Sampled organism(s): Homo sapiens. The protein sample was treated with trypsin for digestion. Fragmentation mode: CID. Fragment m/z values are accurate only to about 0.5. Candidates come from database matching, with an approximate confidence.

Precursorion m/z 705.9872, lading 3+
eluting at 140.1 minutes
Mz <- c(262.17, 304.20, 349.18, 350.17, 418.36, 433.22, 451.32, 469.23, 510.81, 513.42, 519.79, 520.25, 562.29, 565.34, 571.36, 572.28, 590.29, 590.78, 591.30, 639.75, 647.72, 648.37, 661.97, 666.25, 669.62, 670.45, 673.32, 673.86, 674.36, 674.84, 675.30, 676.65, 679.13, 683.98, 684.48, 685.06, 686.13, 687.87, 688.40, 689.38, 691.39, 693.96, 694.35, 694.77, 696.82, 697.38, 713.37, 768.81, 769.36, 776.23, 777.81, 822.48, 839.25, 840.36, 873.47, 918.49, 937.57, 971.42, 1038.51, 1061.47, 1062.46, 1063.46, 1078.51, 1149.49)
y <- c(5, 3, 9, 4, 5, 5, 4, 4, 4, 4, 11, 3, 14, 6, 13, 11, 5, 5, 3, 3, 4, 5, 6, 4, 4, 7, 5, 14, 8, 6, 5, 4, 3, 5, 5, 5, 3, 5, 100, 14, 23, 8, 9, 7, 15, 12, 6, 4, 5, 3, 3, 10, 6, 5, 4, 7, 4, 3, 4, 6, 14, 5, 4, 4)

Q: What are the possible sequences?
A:
* [+304.2071]-LM[+15.9949]EQDTC[+57.0215]NLEEEER (prob. 0.99)

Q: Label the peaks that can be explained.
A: y2 (304.20) | b1 (418.36) | y3 (433.22) | b6++ (519.79) | y4 (562.29) | b2 (565.34) | y9++ (590.29) | y5-H2O (673.32) | y5 (691.39) | b3 (694.35) | b9++ (713.37) | b4 (822.48) | y7 (918.49) | b5 (937.57) | b13++ (971.42) | b6 (1038.51) | y8-NH3 (1061.47) | y8 (1078.51)

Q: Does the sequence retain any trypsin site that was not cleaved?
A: None present.

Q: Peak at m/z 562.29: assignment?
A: mz=562.29; ion=y4; description=the last 4 residues (EEER), charge 1+

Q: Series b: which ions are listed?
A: b1, b2, b3, b4, b5, b6, b9 and b13.

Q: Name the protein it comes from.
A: Structural maintenance of chromosomes protein 5 (SMC5, Q8IY18), residues 720 to 733.